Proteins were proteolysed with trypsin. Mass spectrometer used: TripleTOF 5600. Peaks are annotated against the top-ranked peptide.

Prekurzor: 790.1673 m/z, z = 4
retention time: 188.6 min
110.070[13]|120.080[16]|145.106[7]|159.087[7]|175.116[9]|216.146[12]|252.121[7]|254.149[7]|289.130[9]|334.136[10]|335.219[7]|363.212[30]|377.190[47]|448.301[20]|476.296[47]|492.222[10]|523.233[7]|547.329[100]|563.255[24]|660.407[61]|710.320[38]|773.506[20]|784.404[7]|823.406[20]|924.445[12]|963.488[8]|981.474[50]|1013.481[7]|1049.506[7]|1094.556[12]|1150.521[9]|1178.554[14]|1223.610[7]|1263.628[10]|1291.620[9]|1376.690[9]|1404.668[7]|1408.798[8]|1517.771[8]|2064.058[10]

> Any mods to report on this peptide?
Yes. What should be reported: an iTRAQ 4-plex tag on the N-terminus.

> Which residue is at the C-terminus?
Residue: arginine (R).

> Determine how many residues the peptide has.
The peptide is 27 residues long.

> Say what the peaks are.
175.116 -> y1 +R, 377.190 -> y3 +AM, 492.222 -> y4 +D, 563.255 -> y5 +A, 710.320 -> y6 +F, 823.406 -> y7 +L, 924.445 -> y8 +T, 981.474 -> y9 +G, 1094.556 -> y10 +I, 1223.610 -> y11 +E, 216.146 -> b1 +(+144.10)-A, 363.212 -> b2 +F, 476.296 -> b3 +L, 547.329 -> b4 +A, 660.407 -> b5 +L, 773.506 -> b6 +L, 1408.798 -> b11, 2064.058 -> b17, 289.130 -> y2-NH3, 963.488 -> y9-H2O, 335.219 -> a2, 448.301 -> a3, 334.136 -> internal-FAD, 523.233 -> internal-HNDR, 110.070 -> imm H, 120.080 -> imm F, 145.106 -> cleaved tag

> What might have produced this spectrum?
(+144.10)-AFLALLIHNDRWPATAEIGTLFADAMR
Estimated probability: 0.99

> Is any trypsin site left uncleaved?
Cleavage did not occur after R11; the total is 1.

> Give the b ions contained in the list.
b1, b2, b3, b4, b5, b6, b11 and b17.